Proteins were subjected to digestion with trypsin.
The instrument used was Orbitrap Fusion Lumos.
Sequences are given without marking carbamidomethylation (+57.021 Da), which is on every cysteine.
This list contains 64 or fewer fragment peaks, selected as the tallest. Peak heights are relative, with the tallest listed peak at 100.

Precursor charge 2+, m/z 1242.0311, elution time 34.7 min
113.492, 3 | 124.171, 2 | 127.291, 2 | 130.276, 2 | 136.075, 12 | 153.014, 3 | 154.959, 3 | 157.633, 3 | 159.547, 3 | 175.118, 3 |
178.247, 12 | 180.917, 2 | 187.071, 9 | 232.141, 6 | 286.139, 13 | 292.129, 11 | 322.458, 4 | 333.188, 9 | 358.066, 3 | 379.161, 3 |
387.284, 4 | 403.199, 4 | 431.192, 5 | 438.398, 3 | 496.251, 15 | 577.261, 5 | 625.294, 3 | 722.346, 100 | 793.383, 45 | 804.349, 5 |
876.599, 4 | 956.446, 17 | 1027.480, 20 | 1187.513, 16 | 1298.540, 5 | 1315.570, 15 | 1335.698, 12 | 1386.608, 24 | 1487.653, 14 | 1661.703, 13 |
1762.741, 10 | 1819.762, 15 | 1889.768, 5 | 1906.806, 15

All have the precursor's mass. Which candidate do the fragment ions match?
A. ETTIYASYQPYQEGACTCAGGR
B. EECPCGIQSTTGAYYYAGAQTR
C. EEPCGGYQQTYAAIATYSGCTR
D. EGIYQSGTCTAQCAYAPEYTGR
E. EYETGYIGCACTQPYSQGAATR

D fits best.

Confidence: 99%
Peak assignments:
* 136.075 = imm Y
* 175.118 = y1
* 187.071 = b2
* 232.141 = y2
* 292.129 = internal YQ
* 333.188 = y3
* 379.161 = internal YQS
* 403.199 = internal AYAP
* 496.251 = y4
* 625.294 = y5
* 722.346 = y6
* 793.383 = y7
* 956.446 = y8
* 1027.480 = y9
* 1187.513 = y10
* 1298.540 = y11-NH3
* 1315.570 = y11
* 1386.608 = y12
* 1487.653 = y13